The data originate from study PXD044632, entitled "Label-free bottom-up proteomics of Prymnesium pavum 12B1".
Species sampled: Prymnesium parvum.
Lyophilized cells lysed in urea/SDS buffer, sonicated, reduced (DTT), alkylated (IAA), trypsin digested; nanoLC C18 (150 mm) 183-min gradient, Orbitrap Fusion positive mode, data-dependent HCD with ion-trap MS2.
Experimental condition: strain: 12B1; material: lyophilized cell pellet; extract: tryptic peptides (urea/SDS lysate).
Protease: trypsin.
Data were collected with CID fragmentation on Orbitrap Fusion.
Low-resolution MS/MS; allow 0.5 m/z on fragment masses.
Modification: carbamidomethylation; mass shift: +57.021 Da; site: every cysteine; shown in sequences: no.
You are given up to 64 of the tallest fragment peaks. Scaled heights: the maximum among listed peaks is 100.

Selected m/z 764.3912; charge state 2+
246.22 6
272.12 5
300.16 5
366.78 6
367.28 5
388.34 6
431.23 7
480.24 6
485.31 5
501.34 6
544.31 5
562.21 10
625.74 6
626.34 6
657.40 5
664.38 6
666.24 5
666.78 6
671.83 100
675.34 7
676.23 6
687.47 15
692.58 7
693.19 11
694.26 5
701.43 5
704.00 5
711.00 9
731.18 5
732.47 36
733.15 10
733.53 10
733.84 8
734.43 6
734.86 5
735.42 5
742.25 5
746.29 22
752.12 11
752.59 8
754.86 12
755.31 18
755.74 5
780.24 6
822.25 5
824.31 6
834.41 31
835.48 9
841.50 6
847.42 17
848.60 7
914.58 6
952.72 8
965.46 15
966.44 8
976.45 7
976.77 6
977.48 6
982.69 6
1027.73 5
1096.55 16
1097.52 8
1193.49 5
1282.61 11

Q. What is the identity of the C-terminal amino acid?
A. Lysine, symbol K.

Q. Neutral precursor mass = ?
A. 1526.768 Da, the result of (m/z minus 1.00728) times 2.

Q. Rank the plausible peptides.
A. ANPDSEQVWLAAVK, 99%

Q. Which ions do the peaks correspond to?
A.
246.22 → y2 +VK
388.34 → y4 +AA
501.34 → y5 +L
687.47 → y6 +W
914.58 → y8 +QV
671.83 → y12(2+)
485.31 → b5
742.25 → b7 +EQ
841.50 → b8 +V
1282.61 → b12
300.16 → y3-NH3
824.31 → b8-NH3
1193.49 → b11-H2O
755.31 → parent-H2O(2+)

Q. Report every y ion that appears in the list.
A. y2, y4, y5, y6, y8 and y12.

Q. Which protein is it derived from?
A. PRP1 splicing factor N-terminal domain-containing protein (AB1Y20_001485, A0AB34K8T4), residues 597 to 610.